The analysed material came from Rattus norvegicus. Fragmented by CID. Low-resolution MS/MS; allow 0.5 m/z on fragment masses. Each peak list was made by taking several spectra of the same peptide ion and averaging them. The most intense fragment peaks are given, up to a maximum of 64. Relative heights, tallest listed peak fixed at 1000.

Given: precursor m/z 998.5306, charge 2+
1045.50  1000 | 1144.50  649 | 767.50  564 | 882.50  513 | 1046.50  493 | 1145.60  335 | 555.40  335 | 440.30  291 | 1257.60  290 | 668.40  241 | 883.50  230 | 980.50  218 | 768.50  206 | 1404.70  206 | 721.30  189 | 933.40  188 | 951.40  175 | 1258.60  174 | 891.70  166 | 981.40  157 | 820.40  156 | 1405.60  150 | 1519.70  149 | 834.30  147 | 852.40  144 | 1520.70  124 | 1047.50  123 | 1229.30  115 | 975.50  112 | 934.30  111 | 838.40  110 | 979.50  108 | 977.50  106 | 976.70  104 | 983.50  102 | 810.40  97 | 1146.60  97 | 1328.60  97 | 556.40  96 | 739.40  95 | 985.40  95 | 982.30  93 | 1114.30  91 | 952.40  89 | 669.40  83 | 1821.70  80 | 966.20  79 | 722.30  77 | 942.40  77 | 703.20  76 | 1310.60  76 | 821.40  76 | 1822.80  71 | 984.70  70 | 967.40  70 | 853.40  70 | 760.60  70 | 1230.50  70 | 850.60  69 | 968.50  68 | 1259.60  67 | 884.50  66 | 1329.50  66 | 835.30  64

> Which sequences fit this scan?
* ITYVDFLVYDVLDKHR, confident, 99%

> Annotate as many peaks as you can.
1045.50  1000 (y(8)) | 1144.50  649 (y(9)) | 767.50  564 (y(6)) | 882.50  513 (y(7)) | 1046.50  493 (y(8) iso1) | 1145.60  335 (y(9) iso1) | 555.40  335 (y(4)) | 440.30  291 (y(3)) | 1257.60  290 (y(10)) | 668.40  241 (y(5)) | 883.50  230 (y(7) iso1) | 980.50  218 (?) | 768.50  206 (y(6) iso1) | 1404.70  206 (y(11)) | 721.30  189 (b(6)-H2O) | 933.40  188 (b(8)-H2O) | 951.40  175 (b(8)) | 1258.60  174 (y(10) iso1) | 891.70  166 (y(14)++) | 981.40  157 (?) | 820.40  156 (?) | 1405.60  150 (y(11) iso1) | 1519.70  149 (y(12)) | 834.30  147 (b(7)-H2O) | 852.40  144 (b(7)) | 1520.70  124 (y(12) iso1) | 1047.50  123 (?) | 1229.30  115 (?) | 975.50  112 (?) | 934.30  111 (b(8)-H2O iso1) | 838.40  110 (?) | 979.50  108 (?) | 977.50  106 (?) | 976.70  104 (?) | 983.50  102 (?) | 810.40  97 (?) | 1146.60  97 (?) | 1328.60  97 (b(11)) | 556.40  96 (y(4) iso1) | 739.40  95 (b(6)) | 985.40  95 (?) | 982.30  93 (?) | 1114.30  91 (b(9)) | 952.40  89 (b(8) iso1) | 669.40  83 (y(5) iso1) | 1821.70  80 (b(15)) | 966.20  79 (?) | 722.30  77 (b(6)-H2O iso1) | 942.40  77 (y(15)++) | 703.20  76 (y(11)++) | 1310.60  76 (b(11)-H2O) | 821.40  76 (?) | 1822.80  71 (b(15) iso1) | 984.70  70 (?) | 967.40  70 (?) | 853.40  70 (b(7) iso1) | 760.60  70 (y(12)++) | 1230.50  70 (?) | 850.60  69 (?) | 968.50  68 (?) | 1259.60  67 (?) | 884.50  66 (?) | 1329.50  66 (b(11) iso1) | 835.30  64 (b(7)-H2O iso1)

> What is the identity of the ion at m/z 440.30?
m/z 440.30 represents y(3), namely the last 3 residues (KHR), charge 1+.

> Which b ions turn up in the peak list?
b6, b7, b8, b9, b11 and b15.

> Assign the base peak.
The peak at m/z 1045.50 belongs to y(8), i.e. the last 8 residues (YDVLDKHR), charge 1+.